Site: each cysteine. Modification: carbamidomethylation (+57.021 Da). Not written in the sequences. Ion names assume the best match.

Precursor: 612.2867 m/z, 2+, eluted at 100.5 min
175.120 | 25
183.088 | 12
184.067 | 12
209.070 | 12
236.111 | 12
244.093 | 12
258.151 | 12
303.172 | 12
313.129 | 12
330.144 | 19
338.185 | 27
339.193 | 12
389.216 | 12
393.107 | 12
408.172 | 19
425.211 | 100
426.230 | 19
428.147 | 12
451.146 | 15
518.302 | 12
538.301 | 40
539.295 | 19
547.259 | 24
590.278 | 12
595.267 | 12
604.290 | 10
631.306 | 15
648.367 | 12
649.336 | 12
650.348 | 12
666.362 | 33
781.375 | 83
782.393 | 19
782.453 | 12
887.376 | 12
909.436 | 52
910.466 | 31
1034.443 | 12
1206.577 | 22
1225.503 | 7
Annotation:
y1	175.120
y2	338.185
y3	425.211
y4	538.301
y5	666.362
y6	781.375
y7	909.436
y5-NH3	649.336
y9-NH3²⁺	547.259
internal QD	244.093
internal SNQ	330.144
ID: (ac)-ASNQDQLSYR (prob. 0.99)
Mods: acetylation on the N-terminus | Precursor mass error: +0.8 ppm | Bonds covered: 7 of 9 | Precursor neutral mass: 1222.559 Da | Order taken from the database: A1-N3

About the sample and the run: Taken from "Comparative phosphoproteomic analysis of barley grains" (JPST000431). Embryos isolated from barley seeds; protein extraction, trypsin digestion, phosphopeptide enrichment by HAMMOC (hydroxy acid-modified metal oxide chromatography); LC-MS/MS on a TripleTOF 5600. Digestion of the proteins employed trypsin. Acquisition instrument: TripleTOF 5600.